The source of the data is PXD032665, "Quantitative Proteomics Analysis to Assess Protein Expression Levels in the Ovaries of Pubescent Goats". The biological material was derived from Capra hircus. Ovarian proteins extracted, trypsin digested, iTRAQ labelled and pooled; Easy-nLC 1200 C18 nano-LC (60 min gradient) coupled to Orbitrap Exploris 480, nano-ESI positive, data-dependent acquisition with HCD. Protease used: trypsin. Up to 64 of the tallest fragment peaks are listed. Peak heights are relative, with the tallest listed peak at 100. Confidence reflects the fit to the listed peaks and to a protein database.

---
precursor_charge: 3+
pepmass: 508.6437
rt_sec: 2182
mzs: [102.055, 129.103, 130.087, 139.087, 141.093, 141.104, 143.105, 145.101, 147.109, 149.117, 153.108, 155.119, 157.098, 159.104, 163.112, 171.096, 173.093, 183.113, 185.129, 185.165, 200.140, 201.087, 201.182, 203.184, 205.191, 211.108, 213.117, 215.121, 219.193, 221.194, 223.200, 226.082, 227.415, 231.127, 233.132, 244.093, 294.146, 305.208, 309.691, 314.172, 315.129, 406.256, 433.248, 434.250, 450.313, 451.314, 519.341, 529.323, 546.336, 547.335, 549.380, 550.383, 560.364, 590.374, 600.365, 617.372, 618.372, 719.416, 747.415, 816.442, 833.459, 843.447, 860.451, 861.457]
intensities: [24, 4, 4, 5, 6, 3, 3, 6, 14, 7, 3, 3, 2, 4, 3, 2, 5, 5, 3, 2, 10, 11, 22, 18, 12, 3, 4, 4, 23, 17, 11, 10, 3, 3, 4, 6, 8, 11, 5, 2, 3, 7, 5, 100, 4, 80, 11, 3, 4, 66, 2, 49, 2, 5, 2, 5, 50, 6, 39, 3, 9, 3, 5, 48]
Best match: [+304.2054]-EIAENIVK[+304.2054] (99%)
Theoretical neutral mass: 1522.9180 Da | Precursor mass error: -5.7 ppm | Share of listed intensity explained: 68% | Backbone bonds with an ion: 7 of 7 | Measured neutral mass: 1522.909 Da | Residues whose order the peaks leave open: none
Assignments:
imm E: 102.055
AE-CO internal: 173.093
AE internal: 201.087
EN-H2O internal: 226.082
EN internal: 244.093
whole tag: 305.208
AEN internal: 315.129
a1: 406.256
b1: 434.250
y1: 451.314
a2: 519.341
b2-H2O: 529.323
b2: 547.335
y2: 550.383
a3: 590.374
b3-H2O: 600.365
b3: 618.372
a4: 719.416
b4: 747.415
a5: 833.459
b5-H2O: 843.447
b5: 861.457